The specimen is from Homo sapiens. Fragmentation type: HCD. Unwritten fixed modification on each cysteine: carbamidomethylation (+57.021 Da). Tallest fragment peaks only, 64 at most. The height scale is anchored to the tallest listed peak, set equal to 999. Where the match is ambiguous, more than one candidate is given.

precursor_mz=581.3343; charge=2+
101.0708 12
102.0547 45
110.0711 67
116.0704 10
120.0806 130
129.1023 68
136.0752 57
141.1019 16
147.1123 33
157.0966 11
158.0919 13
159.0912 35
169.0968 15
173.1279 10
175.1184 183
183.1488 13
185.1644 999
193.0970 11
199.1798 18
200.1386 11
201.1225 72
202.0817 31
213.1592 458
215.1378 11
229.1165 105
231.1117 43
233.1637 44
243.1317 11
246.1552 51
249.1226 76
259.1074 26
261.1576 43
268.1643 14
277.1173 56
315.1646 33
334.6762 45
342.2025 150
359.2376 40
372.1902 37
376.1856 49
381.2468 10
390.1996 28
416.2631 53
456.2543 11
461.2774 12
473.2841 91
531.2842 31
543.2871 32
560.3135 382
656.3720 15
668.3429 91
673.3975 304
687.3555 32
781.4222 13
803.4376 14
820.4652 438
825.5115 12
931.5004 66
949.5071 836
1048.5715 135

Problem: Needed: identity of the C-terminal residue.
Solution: Arginine (R).

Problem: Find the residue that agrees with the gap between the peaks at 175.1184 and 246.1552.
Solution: It works out to 71.0368, which fits alanine (A) (residue mass 71.0371).

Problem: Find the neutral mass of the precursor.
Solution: 1160.654 Da, i.e. (m/z − 1.00728) × 2.

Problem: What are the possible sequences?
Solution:
1) IVEFLSNLAR | 99%

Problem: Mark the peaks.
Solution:
immonium E 102.0547
immonium F 120.0806
y1-NH3 158.0919
internal LS-CO 173.1279
y1 175.1184
a2 185.1644
internal LS 201.1225
internal SN 202.0817
b2 213.1592
internal VE 229.1165
internal FL-CO 233.1637
y2 246.1552
internal EF-CO 249.1226
internal EF-H2O 259.1074
internal FL 261.1576
internal EF 277.1173
internal LSN 315.1646
b3 342.2025
y3 359.2376
internal EFL-H2O 372.1902
internal VEF 376.1856
internal EFL 390.1996
y4-NH3 456.2543
y4 473.2841
y5-NH3 543.2871
y5 560.3135
y6-NH3 656.3720
y6 673.3975
y7 820.4652
y8-H2O 931.5004
y8 949.5071
y9 1048.5715

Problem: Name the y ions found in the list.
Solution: y1, y2, y3, y4, y5, y6, y7, y8 and y9.

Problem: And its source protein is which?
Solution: Chromatin assembly factor 1 subunit B (CHAF1B, Q13112), residues 55 to 64.

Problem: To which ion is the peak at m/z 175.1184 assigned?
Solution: The m/z 175.1184 peak is y1, meaning the last residue (R), charge 1+.

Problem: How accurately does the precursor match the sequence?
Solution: That is an error of -1.1 ppm, since the calculated m/z is 581.3350.